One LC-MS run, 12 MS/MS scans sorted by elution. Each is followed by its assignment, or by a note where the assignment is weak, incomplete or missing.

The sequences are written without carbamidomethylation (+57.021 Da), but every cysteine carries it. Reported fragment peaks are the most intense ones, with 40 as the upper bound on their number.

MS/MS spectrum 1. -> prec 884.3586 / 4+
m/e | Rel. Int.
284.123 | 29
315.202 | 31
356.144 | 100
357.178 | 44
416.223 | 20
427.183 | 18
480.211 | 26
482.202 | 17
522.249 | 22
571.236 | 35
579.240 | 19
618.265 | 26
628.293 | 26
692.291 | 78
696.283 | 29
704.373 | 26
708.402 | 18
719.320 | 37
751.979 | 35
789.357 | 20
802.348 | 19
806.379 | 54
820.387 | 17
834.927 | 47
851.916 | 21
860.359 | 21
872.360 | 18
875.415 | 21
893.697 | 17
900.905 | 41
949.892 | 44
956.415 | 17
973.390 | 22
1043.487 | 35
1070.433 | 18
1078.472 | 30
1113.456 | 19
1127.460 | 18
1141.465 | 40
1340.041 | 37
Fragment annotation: 480.211 = y4+; 692.291 = y6+; 820.387 = y7+; 1078.472 = y9+; 357.178 = b3+; 628.293 = y6-CH4SO+; 696.283 = y12-H3PO4++; 1340.041 = y24-H3PO4++; 427.183 = b4-NH3+
Candidates, best first:
- NLESEGKPEDEGSTEDEAKS[+79.9663]DEEEKPDM[+15.9949]EGK: moderate
- NLESEGKPEDEGS[+79.9663]TEDEAKSDEEEKPDM[+15.9949]EGK: very weak
The fragments leave the site open.
Protein's organism: Macaca mulatta

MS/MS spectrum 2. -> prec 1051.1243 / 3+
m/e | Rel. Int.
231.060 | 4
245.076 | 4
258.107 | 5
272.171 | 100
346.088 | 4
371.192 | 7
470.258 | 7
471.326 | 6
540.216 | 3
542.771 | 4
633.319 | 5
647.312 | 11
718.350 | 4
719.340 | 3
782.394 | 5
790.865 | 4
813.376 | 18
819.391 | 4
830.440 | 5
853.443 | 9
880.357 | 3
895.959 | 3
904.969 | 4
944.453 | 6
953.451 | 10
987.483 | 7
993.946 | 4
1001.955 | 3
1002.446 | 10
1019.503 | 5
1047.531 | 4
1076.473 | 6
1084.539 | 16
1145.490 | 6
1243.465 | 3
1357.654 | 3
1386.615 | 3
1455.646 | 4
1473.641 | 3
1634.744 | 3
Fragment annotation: 272.171 = y2+; 647.312 = y5+; 718.350 = y6+; 819.391 = y7+; 987.483 = y9+; 1084.539 = y10+; 542.771 = y10++; 782.394 = b8+; 853.443 = b9+; 1386.615 = b14+; 1473.641 = b15+; 790.865 = y16-H3PO4++; 1019.503 = b11-H3PO4+; 1455.646 = b15-H2O+
Candidates, best first:
- ATKPSPAEAPS[+79.9663]PTASPSGDAS[+79.9663]PPATAPYDPR: weak
- ATKPSPAEAPS[+79.9663]PTASPS[+79.9663]GDASPPATAPYDPR: very weak
- ATKPSPAEAPS[+79.9663]PTAS[+79.9663]PSGDASPPATAPYDPR: very weak
The fragments leave the site open.

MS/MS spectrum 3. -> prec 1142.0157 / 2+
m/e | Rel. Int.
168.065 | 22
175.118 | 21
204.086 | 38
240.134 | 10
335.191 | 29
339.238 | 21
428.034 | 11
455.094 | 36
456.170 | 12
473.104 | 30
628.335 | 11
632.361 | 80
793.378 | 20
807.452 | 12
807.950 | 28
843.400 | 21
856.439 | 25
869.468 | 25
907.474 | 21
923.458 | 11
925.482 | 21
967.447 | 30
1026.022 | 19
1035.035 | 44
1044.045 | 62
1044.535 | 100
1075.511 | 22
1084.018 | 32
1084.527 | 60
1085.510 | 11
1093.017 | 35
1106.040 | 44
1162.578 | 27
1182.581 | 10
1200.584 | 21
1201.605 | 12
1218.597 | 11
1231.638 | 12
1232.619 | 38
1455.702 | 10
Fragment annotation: 335.191 = y3+; 632.361 = y6+; 967.447 = y9+; 925.482 = b8+; 869.468 = y9-H3PO4+; 856.439 = y16-H3PO4++; 456.170 = b4-H2O+; 907.474 = b8-H2O+; 1044.535 = b9-H2O+; 1218.597 = b11-H3PO4+; 1093.017 = precursor-H3PO4++; 339.238 = internal PLK
Candidates, best first:
- ETQDPLKLHSS[+79.9663]PAS[+79.9663]PSLTSK: weak
- ETQDPLKLHS[+79.9663]SPAS[+79.9663]PSLTSK: weak
The fragments leave the site open.

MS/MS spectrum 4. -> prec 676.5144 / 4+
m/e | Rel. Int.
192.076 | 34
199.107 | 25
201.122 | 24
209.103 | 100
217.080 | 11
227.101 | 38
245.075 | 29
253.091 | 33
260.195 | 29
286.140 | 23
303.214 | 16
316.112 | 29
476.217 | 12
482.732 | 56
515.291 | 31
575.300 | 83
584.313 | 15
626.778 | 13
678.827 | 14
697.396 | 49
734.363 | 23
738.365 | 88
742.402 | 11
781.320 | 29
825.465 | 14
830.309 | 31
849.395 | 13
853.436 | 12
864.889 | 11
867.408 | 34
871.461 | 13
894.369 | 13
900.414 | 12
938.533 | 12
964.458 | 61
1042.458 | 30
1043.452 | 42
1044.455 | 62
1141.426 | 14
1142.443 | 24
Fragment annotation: 260.195 = y2+; 575.300 = y5+; 738.365 = y6+; 867.408 = y7+; 964.458 = y8+; 482.732 = y8++; 253.091 = b2+; 849.395 = y7-H2O+; 316.112 = internal GEE
Candidates, best first:
- DHHS[+79.9663]THYRAS[+79.9663]EEEPEYGEEIK: very weak
- DHHS[+79.9663]T[+79.9663]HYRASEEEPEYGEEIK: very weak
- DHHST[+79.9663]HYRAS[+79.9663]EEEPEYGEEIK: very weak
- DHHS[+79.9663]THY[+79.9663]RASEEEPEYGEEIK: very weak
The fragments leave the site open.

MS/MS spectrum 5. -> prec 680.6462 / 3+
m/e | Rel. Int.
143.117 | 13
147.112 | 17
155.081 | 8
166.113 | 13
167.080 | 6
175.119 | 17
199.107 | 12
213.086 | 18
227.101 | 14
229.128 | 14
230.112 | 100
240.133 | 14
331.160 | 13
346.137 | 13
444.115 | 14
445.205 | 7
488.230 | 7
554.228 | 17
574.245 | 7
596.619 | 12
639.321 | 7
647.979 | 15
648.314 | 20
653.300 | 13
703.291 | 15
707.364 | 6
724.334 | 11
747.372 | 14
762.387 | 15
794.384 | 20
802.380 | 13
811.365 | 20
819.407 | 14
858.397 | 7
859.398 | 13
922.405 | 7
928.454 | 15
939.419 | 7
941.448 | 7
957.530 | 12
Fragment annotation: 147.112 = y1+; 554.228 = y4+; 653.300 = y5+; 724.334 = y6+; 811.365 = y7+; 939.419 = y8+; 240.133 = b3-H3PO4+; 819.407 = b8-H3PO4+; 143.117 = a2+; 647.979 = precursor-H3PO4+++; 648.314 = precursor-H3PO4+++ isotope
Candidates, best first:
- GIS[+79.9663]LSHQNLAQSAVMM[+15.9949]EK: weak
- GISLS[+79.9663]HQNLAQSAVMM[+15.9949]EK: very weak
- GISLS[+79.9663]HQNLAQSAVM[+15.9949]MEK: very weak
The fragments leave the site open.
Protein's organism: Macaca mulatta

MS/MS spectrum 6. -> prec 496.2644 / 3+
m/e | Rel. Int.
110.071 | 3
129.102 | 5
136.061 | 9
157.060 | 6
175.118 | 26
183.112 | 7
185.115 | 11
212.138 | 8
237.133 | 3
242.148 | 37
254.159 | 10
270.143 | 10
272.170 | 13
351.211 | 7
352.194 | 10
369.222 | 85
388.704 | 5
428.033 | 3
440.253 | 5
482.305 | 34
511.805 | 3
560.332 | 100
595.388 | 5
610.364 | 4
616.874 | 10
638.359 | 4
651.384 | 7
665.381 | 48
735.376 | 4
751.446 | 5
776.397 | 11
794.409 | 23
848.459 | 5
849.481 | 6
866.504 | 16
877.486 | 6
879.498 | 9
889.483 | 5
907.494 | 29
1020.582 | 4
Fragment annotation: 175.118 = y1+; 272.170 = y2+; 369.222 = y3+; 185.115 = y3++; 482.305 = y4+; 595.388 = y5+; 866.504 = y8+; 511.805 = y9++; 560.332 = y10++; 616.874 = y11++; 254.159 = y2-H2O+; 351.211 = y3-H2O+; 352.194 = y3-NH3+; 751.446 = y7-H2O+; 849.481 = y8-NH3+; 651.384 = y12-H3PO4++; 157.060 = b2-H3PO4+; 270.143 = b3-H3PO4+; 794.409 = b8-H3PO4+; 907.494 = b9-H3PO4+; 1020.582 = b10-H3PO4+; 638.359 = internal PRPSSI
Candidates, best first:
- SS[+79.9663]LPRPSSILPPR: strong
- S[+79.9663]SLPRPSSILPPR: very weak
The fragments leave the site open.
Theoretical neutral mass: 1485.7705 Da

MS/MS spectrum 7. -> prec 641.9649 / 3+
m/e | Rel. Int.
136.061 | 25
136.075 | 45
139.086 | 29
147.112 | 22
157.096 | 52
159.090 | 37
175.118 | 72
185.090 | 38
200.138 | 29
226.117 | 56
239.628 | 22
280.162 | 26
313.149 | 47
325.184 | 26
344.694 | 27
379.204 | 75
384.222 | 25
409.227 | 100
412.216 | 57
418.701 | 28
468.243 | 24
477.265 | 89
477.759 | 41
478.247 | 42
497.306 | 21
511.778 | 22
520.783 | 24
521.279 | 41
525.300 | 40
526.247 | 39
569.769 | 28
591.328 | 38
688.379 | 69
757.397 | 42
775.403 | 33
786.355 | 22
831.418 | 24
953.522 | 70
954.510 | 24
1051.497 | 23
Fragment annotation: 175.118 = y1+; 409.227 = y3+; 786.355 = y6+; 185.090 = b2+; 313.149 = b3+; 412.216 = b4+; 525.300 = b5+; 478.247 = y4-H3PO4+; 239.628 = y4-H3PO4++; 591.328 = y5-H3PO4+; 688.379 = y6-H3PO4+; 344.694 = y6-H3PO4++; 1051.497 = y9-H3PO4+; 569.769 = y10-H3PO4++; 157.096 = a2+; 384.222 = a4+; 497.306 = a5+; 226.117 = internal PQ; 325.184 = internal PQV; 136.075 = Imm-Y
Candidates, best first:
- SPQVLYSPVS[+79.9663]PLS[+79.9663]PHR: strong
Theoretical neutral mass: 1922.8693 Da

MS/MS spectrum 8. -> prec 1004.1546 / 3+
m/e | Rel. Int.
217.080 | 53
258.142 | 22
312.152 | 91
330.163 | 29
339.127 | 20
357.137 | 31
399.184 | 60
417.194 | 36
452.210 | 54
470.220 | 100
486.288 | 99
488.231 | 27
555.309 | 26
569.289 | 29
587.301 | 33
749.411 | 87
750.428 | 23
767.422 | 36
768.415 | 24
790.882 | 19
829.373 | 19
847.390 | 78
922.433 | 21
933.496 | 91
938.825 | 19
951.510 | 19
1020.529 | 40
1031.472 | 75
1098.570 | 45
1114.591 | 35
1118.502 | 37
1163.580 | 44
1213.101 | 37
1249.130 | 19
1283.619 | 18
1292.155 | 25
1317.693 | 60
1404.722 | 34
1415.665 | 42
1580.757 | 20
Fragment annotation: 486.288 = y4+; 847.390 = y7+; 1031.472 = y9+; 1118.502 = y10+; 1415.665 = y13+; 217.080 = b2+; 330.163 = b3+; 417.194 = b4+; 488.231 = b5+; 587.301 = b6+; 258.142 = y2-H2O+; 555.309 = y5-H3PO4+; 749.411 = y7-H3PO4+; 829.373 = y7-H2O+; 933.496 = y9-H3PO4+; 1020.529 = y10-H3PO4+; 1317.693 = y13-H3PO4+; 1404.722 = y14-H3PO4+; 1163.580 = y23-H3PO4++; 1292.155 = y26-H3PO4++; 312.152 = b3-H2O+; 399.184 = b4-H2O+; 470.220 = b5-H2O+; 569.289 = b6-H2O+; 1098.570 = b12-H3PO4+
Candidates, best first:
- DTISAVSGGKLS[+79.9663]PSKSPSLSPSPPS[+79.9663]PLEK: moderate
- DTISAVS[+79.9663]GGKLSPSKSPSLSPSPPS[+79.9663]PLEK: very weak
- DTISAVSGGKLSPS[+79.9663]KSPSLSPSPPS[+79.9663]PLEK: very weak
- DTISAVSGGKLSPSKS[+79.9663]PSLSPSPPS[+79.9663]PLEK: very weak
The fragments leave the site open.

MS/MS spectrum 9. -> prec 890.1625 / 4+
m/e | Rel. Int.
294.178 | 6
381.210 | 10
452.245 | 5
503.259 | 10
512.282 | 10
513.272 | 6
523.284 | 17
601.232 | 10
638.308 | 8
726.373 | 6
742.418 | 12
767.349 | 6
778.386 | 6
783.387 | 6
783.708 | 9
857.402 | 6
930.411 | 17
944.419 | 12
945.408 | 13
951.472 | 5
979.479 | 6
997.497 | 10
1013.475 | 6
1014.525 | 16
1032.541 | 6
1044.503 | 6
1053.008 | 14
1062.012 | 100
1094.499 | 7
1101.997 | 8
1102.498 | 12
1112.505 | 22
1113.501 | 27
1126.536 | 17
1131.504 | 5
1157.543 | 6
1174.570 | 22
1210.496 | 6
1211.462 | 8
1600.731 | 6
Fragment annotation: 294.178 = y2+; 381.210 = y3+; 452.245 = y4+; 523.284 = y5+; 638.308 = y6+; 767.349 = y7+; 930.411 = y8+; 1126.536 = y10+; 1013.475 = y18++; 1062.012 = y19++; 1174.570 = y21++; 783.387 = y21+++; 1210.496 = b11+; 1053.008 = y19-H2O++; 512.282 = b5-H3PO4+; 944.419 = b9-H3PO4+; 1112.505 = b11-H3PO4+; 601.232 = internal PPAS[+79.9663]PA; 726.373 = internal PTEERL; 1113.501 = b11-H3PO4+ isotope
Candidates, best first:
- AKTQT[+79.9663]PPAS[+79.9663]PAPQPTEERLPSSPVYEDAASFK: moderate
- AKT[+79.9663]QTPPAS[+79.9663]PAPQPTEERLPSSPVYEDAASFK: very weak
The fragments leave the site open.
Protein's organism: Macaca mulatta

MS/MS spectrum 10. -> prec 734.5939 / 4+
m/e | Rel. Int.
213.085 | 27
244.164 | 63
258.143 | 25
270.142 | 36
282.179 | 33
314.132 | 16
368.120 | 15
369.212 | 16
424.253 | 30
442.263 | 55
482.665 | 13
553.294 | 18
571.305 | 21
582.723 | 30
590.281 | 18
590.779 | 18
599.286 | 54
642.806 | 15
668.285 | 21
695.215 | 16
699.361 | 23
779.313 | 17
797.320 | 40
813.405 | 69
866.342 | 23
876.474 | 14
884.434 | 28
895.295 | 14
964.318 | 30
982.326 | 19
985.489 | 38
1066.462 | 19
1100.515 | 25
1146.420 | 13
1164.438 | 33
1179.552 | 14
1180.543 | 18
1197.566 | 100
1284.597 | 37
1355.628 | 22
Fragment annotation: 244.164 = y2+; 442.263 = y4+; 571.305 = y5+; 699.361 = y6+; 813.405 = y7+; 884.434 = y8+; 985.489 = y9+; 1100.515 = y10+; 1197.566 = y11+; 599.286 = y11++; 1284.597 = y12+; 642.806 = y12++; 1355.628 = y13+; 368.120 = b3+; 695.215 = b6+; 895.295 = b8+; 982.326 = b9+; 424.253 = y4-H2O+; 553.294 = y5-H2O+; 1179.552 = y11-H2O+; 1180.543 = y11-NH3+; 590.281 = y11-H2O++; 590.779 = y11-NH3++; 270.142 = b3-H3PO4+; 668.285 = b7-H3PO4+; 797.320 = b8-H3PO4+; 964.318 = b9-H2O+; 1164.438 = b11-H2O+; 213.085 = internal PD; 258.143 = internal SVA; 314.132 = internal PDT
Candidates, best first:
- SLS[+79.9663]PDDAESLSVLSVASPDTANQEPTPK: strong
- S[+79.9663]LSPDDAESLSVLSVASPDTANQEPTPK: very weak
The fragments leave the site open.
Theoretical neutral mass: 2934.3383 Da

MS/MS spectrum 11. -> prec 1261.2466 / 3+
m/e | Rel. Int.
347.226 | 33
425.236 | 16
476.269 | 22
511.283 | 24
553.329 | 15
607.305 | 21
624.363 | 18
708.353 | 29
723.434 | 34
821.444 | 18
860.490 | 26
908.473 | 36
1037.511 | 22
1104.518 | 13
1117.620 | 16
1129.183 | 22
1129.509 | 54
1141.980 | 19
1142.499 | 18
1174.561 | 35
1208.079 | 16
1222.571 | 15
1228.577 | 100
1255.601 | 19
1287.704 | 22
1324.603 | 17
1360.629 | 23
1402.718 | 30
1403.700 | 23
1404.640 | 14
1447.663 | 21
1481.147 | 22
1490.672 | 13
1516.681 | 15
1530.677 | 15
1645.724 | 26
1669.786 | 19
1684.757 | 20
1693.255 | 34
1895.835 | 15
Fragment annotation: 347.226 = y3+; 476.269 = y4+; 607.305 = y5+; 708.353 = y6+; 821.444 = y7+; 908.473 = y8+; 1037.511 = y9+; 1174.561 = y10+; 1360.629 = y12+; 1447.663 = y13+; 511.283 = b5+; 624.363 = b6+; 723.434 = b7+; 860.490 = b8+; 1287.704 = b12+; 1402.718 = b13+; 1481.147 = b26++; 1516.681 = y14-H3PO4+; 1645.724 = y15-H3PO4+; 1895.835 = y17-H3PO4+; 1530.677 = y27-H3PO4++; 1693.255 = y30-H3PO4++; 1228.577 = precursor-H3PO4+++; 425.236 = internal PDLV
Candidates, best first:
- VAKPDLVHQEAVDKEESYES[+79.9663]SGEHESLTMESLK: moderate
- VAKPDLVHQEAVDKEES[+79.9663]YESSGEHESLTMESLK: very weak
- VAKPDLVHQEAVDKEESYESS[+79.9663]GEHESLTMESLK: very weak
The fragments leave the site open.

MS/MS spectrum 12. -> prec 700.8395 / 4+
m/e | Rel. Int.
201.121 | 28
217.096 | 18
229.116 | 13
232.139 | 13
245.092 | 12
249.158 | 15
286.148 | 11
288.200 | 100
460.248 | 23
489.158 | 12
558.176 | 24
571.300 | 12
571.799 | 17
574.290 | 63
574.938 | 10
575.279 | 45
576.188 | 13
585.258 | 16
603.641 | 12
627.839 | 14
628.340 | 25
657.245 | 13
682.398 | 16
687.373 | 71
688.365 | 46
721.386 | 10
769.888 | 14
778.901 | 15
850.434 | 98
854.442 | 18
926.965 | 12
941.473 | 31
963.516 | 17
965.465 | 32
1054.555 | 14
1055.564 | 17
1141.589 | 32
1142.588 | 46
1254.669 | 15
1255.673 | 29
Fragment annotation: 288.200 = y2+; 460.248 = y4+; 574.290 = y5+; 687.373 = y6+; 850.434 = y7+; 963.516 = y8+; 286.148 = b2+; 769.888 = b14-H3PO4++; 926.965 = b17-H3PO4++
Candidates, best first:
- ERPGRYPS[+79.9663]EDKGLANSLYLNGDLR: moderate
- ERPGRYPSEDKGLANS[+79.9663]LYLNGDLR: very weak
The fragments leave the site open.

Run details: Organisms in this study: Macaca mulatta and Rattus norvegicus. Experimental condition: material: dorsolateral prefrontal cortex; time: 25.3 years of age; age group: aged; extract: heat-stable fraction, TiO2 phosphopeptide enrichment. The peptides result from digestion with trypsin. Acquisition instrument: Q Exactive.